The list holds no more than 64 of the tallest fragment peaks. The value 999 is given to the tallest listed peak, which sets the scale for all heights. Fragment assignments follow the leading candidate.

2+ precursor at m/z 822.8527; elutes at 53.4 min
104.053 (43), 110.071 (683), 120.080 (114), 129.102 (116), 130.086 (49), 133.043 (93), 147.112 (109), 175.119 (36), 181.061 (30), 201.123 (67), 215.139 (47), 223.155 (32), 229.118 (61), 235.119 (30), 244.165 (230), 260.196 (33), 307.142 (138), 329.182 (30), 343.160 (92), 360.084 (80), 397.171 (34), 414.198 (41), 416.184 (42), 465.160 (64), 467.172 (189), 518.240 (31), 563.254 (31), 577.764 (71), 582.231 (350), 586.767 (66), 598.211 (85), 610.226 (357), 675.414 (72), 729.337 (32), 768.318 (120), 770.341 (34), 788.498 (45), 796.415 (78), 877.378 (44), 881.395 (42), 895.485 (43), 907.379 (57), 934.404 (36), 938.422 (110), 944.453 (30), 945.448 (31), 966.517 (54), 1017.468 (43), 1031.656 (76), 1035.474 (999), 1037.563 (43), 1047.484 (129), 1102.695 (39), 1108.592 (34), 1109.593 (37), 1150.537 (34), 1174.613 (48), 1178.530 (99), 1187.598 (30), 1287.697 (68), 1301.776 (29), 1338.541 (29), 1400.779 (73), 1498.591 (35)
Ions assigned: 147.112 is y1; 307.142 is y2; 467.172 is y3; 598.211 is y4; 768.318 is y6; 881.395 is y7; 938.422 is y8; 1035.474 is y9; 518.240 is y9²⁺; 586.767 is y10²⁺; 360.084 is b3; 610.226 is b5; 877.378 is b8; 934.404 is b9; 1047.484 is b10; 1178.530 is b11; 1498.591 is b13; 129.102 is y1-H2O; 130.086 is y1-NH3; 582.231 is a5; 1150.537 is a11; 235.119 is int HP; 104.053 is Imm-M; 110.071 is Imm-H; 133.043 is Imm-C(cam)
Putative peptide: C(+39.99)SELHPGLGLMC(+57.02)C(+57.02)K, probability 70%
Precursor neutral mass: 1643.691 Da

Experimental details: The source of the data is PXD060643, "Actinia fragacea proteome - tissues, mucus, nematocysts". Sample species: Actinia fragacea. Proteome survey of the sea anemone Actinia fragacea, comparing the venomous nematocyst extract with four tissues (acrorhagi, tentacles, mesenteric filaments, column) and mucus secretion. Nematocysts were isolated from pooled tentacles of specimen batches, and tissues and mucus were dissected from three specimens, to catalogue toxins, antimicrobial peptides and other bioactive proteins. The sample: extract: SDT buffer protein extract, trypsin digest. The peptides come from proteins digested with trypsin. Acquisition instrument: Q Exactive HF.